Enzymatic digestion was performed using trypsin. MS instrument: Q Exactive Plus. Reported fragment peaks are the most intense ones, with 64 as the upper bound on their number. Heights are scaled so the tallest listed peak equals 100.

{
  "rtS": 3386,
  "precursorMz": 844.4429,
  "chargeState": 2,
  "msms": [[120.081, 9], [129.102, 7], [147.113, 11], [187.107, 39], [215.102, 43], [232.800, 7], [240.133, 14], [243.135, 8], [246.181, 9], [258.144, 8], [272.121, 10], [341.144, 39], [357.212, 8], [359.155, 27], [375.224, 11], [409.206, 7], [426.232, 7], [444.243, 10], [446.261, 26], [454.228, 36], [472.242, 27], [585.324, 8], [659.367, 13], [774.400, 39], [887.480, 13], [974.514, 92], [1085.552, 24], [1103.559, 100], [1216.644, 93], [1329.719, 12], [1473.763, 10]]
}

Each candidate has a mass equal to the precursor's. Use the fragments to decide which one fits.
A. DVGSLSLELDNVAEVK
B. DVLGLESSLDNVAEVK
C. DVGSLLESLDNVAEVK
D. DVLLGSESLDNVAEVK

DVGSLLESLDNVAEVK, option C. b and y ions matched to peaks: 15 for A, 11 for B, 18 for C and 13 for D.

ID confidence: 0.99
Identified fragments:
1103.56: y10
1216.64: y11
974.51: y9
215.10: b2
187.11: a2
341.14: b4-H2O
774.40: y7
454.23: b5-H2O
472.24: b5
359.16: b4
446.26: y4
1085.55: y10-H2O
240.13: int. GSL-H2O
887.48: y8
659.37: y6
1329.72: y12
147.11: y1
375.22: y3
272.12: b3
444.24: y8++
1473.76: y14
246.18: y2
243.14: int. LE
585.32: b6
357.21: y3-H2O
258.14: int. GSL
129.10: y1-H2O